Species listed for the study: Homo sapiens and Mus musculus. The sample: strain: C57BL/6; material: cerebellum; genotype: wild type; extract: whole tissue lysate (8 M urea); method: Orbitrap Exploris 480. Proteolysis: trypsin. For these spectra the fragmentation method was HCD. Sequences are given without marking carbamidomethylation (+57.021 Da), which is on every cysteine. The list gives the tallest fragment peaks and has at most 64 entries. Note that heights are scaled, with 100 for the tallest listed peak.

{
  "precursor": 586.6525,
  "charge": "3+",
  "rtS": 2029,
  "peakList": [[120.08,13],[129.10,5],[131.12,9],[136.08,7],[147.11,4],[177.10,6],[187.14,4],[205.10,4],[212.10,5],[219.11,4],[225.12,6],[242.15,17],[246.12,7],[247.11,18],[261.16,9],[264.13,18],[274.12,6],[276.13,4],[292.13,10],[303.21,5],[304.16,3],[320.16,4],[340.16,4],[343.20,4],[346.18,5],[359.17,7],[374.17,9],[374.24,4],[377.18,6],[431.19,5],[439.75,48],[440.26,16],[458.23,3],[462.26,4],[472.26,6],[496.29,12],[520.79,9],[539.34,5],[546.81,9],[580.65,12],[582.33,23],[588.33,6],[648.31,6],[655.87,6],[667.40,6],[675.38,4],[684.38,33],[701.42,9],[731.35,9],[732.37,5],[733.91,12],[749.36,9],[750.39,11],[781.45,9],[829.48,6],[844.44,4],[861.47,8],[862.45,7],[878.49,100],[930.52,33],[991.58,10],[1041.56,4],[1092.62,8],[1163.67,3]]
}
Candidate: QYVGFATLPNQVHRK
Match confidence: 0.99
Modifications: none
Elemental formula: C80H124N24O21
Monoisotopic mass: 1756.9373 Da
Mass error: -0.9 ppm
Stretches of unproven order: Q1-Y2, V12-H13
Assigned peaks:
mz,ion
120.08,imm(F)
129.10,y1-H2O
136.08,imm(Y)
147.11,y1
177.10,int. GF-CO
205.10,int. GF
212.10,int. PN
219.11,int. FA
264.13,a2
274.12,b2-H2O
276.13,int. GFA
292.13,b2
303.21,y2
304.16,int. VGF
320.16,int. YVG
340.16,int. PNQ
374.17,b3-NH3
377.18,int. GFAT
431.19,b4-NH3
439.75,y7^2
496.29,y8^2
539.34,y4
546.81,y9^2
580.65,precursor-H2O^3
582.33,y10^2
648.31,b6-H2O
655.87,y11^2
667.40,y5
675.38,y12-H2O^2
684.38,y12^2
733.91,y13^2
749.36,b7-H2O
781.45,y6
861.47,y7-NH3
862.45,b8-H2O
878.49,y7
991.58,y8
1092.62,y9
1163.67,y10